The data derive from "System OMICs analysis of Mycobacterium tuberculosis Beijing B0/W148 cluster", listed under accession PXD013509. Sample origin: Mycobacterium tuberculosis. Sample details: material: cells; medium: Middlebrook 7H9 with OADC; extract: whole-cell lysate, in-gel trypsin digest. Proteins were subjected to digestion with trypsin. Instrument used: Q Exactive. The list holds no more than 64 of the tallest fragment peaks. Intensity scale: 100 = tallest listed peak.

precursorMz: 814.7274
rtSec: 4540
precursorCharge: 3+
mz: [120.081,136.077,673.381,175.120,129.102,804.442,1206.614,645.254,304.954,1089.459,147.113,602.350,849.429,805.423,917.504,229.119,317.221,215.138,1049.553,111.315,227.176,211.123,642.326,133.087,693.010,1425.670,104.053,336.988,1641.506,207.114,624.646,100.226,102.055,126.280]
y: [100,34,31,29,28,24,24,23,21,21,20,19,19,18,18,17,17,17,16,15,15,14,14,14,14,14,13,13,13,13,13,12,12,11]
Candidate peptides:
1) SPDSSGNPYLAFSAMLMAGLDGIK, 90%
Modified residues: none; Elemental formula: C107H168N26O35S2; Calculated mass: 2441.1607 Da; Share of listed intensity explained: 53%; Backbone bonds with an ion: 8 of 23; Source protein: Glutamine synthetase (glnA1, P9WN39); Position in protein: 369-392; Precursor neutral mass: 2441.160 Da; Order not fixed by the main ion series: S1-N7, P8-F12, S13-M15, G19-D21, G22-I23
Fragment matches:
120.081,immonium F
136.077,immonium Y
673.381,y7
129.102,y1-H2O
804.442,y8
1206.614,y12
645.254,b7
147.113,y1
602.350,y6
917.504,y9
229.119,int. LD
317.221,y3
104.053,immonium M